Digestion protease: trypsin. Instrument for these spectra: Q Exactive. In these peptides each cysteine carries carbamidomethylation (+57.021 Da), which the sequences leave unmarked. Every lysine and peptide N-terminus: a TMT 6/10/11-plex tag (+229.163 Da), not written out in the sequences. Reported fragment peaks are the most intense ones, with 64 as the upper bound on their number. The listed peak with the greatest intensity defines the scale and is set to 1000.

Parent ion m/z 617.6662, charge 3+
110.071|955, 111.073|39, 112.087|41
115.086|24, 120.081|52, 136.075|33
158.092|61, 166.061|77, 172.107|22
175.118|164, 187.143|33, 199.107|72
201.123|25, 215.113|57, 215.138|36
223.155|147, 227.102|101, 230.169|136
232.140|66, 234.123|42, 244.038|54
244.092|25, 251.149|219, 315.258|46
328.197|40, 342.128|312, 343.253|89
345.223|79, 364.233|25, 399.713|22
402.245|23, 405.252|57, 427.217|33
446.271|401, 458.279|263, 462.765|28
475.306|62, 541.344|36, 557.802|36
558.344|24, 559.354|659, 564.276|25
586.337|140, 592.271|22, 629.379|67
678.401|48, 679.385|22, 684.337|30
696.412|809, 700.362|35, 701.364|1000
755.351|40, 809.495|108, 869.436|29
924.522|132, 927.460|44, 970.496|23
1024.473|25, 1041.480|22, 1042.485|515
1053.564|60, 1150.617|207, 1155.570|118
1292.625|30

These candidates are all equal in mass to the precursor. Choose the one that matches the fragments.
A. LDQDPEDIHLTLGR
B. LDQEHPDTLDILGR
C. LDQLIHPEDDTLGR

Best fit: A

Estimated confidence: very high
Peak annotations: 110.07: imm(H) | 111.07: imm(H) 13C | 112.09: imm(R-NH3) | 158.09: y1-NH3 | 175.12: y1 | 187.14: internal-LT-CO | 199.11: internal-PE-CO | 215.11: y2-NH3 | 215.14: internal-LT | 223.16: internal-IH-CO | 227.10: internal-PE | 230.17: whole tag | 232.14: y2 | 244.09: internal-DQ | 251.15: internal-IH | 315.26: a1 | 328.20: y3-NH3 | 342.13: internal-DPE | 343.25: b1 | 345.22: y3 | 364.23: internal-IHL | 405.25: y7^2+ | 446.27: y4 | 458.28: b2 | 462.77: y8^2+ | 541.34: y5-H2O | 558.34: a3 | 559.35: y5 | 586.34: b3 | 592.27: internal-PEDIH | 678.40: y6-H2O | 679.39: y6-NH3 | 684.34: b4-NH3 | 696.41: y6 | 701.36: b4 | 809.50: y7 | 924.52: y8 | 927.46: b6 | 1024.47: b7-H2O | 1042.49: b7 | 1053.56: y9 | 1150.62: y10 | 1155.57: b8 | 1292.63: b9